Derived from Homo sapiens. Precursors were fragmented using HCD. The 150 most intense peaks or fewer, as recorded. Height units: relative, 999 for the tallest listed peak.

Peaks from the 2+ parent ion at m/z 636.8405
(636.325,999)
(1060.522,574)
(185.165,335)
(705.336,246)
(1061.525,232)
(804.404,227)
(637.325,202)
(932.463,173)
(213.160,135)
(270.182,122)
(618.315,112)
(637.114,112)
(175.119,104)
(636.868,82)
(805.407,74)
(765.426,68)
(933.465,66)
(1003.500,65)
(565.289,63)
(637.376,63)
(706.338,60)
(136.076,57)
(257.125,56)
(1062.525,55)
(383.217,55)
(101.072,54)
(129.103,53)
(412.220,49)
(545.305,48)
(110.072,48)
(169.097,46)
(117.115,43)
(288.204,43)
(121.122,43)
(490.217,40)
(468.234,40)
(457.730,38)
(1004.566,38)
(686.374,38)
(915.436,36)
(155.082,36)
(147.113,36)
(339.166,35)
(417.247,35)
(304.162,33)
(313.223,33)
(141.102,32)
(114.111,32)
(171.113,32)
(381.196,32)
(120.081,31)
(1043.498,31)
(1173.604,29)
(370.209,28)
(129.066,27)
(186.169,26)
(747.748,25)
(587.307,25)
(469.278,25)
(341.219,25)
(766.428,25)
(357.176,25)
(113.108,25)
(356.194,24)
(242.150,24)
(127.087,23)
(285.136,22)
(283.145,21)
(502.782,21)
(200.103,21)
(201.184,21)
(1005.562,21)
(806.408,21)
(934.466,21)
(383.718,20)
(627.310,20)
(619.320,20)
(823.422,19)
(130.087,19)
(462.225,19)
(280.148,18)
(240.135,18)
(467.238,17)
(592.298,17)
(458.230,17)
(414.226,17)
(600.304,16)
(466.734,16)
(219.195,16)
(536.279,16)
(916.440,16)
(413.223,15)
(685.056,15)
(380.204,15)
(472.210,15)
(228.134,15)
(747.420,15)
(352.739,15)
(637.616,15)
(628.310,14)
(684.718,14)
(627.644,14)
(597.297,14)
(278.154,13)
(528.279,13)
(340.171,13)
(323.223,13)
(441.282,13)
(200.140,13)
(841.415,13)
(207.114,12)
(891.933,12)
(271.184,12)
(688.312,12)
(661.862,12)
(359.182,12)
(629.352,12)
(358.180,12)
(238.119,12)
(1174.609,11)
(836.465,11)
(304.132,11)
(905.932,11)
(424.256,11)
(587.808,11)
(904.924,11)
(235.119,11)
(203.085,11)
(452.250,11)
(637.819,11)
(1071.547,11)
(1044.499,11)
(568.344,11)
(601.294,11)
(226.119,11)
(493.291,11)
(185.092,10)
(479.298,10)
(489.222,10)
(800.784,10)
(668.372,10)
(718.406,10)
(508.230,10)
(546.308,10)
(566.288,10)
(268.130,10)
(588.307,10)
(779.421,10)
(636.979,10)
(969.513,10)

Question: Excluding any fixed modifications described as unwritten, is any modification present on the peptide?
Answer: Yes - carbamidomethylation on C7.

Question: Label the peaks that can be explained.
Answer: 175.119: y(1) +R, 304.162: y(2) +E, 417.247: y(3) +L, 545.305: y(4) +Q, 705.336: y(5) +C(cam), 804.404: y(6) +V, 932.463: y(7) +Q, 466.734: y(7)++, 1003.500: y(8) +A, 1060.522: y(9) +G, 1173.604: y(10) +L, 587.307: y(10)++, 213.160: b(2) +VL, 270.182: b(3) +G, 341.219: b(4) +A, 469.278: b(5) +Q, 568.344: b(6) +V, 969.513: b(9) +C(cam)QL, 528.279: y(4)-NH3, 688.312: y(5)-NH3, 915.436: y(7)-NH3, 457.730: y(7)-H2O++, 1043.498: y(9)-NH3, 452.250: b(5)-NH3, 185.165: a(2), 313.223: a(4), 441.282: a(5), 129.066: int GA, 171.113: int LG, 200.103: int AQ, 200.140: int QV-CO, 228.134: int QV, 242.150: int QL, 257.125: int GAQ, 356.194: int GAQV, 370.209: int LGAQ, 101.072: imm Q, 186.169: a(2) iso1, 271.184: b(3) iso1, 458.230: y(7)-H2O++ iso1, 467.238: y(7)++ iso1, 546.308: y(4) iso1, 587.808: y(10)++ iso1, 588.307: y(10)++ iso2, 706.338: y(5) iso1, 805.407: y(6) iso1, 806.408: y(6) iso2, 916.440: y(7)-NH3 iso1, 933.465: y(7) iso1, 934.466: y(7) iso2, 1044.499: y(9)-NH3 iso1, 1061.525: y(9) iso1, 1062.525: y(9) iso2, 1174.609: y(10) iso1

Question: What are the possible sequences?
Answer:
- VLGAQVC(cam)QLER	99%

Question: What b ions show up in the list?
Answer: b2, b3, b4, b5, b6 and b9.